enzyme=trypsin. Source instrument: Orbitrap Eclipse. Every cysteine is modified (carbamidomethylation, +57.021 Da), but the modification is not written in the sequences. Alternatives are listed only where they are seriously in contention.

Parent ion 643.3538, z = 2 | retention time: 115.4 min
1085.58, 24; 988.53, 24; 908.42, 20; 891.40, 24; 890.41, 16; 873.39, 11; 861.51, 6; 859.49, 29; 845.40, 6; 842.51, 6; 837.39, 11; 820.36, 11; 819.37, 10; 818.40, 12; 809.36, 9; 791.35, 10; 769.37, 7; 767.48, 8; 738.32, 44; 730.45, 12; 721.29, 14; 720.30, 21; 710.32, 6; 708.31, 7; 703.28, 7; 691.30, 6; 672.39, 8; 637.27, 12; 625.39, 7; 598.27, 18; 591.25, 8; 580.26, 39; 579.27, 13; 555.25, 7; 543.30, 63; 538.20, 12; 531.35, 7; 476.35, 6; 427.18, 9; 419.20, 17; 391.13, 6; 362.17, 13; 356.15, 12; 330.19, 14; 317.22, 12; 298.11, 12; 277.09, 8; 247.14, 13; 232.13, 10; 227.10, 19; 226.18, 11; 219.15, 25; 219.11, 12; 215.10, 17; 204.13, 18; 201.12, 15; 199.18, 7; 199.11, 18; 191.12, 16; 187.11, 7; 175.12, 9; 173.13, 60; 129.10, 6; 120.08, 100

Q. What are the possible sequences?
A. TVPEEAQTLIGK
Match probability: 99%

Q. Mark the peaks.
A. 129.10 = y1-H2O; 173.13 = a2; 187.11 = y2-NH3; 201.12 = b2; 204.13 = y2; 317.22 = y3; 356.15 = int(PEE); 427.18 = int(PEEA); 531.35 = y5; 543.30 = y10++; 555.25 = int(PEEAQ); 730.45 = y7; 859.49 = y8; 988.53 = y9; 1085.58 = y10

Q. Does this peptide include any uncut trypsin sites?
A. None were missed.

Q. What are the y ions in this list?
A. y2, y3, y5, y7, y8, y9 and y10.

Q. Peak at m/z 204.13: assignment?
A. m/z 204.13 = y2; the last 2 residues (GK), charge 1+.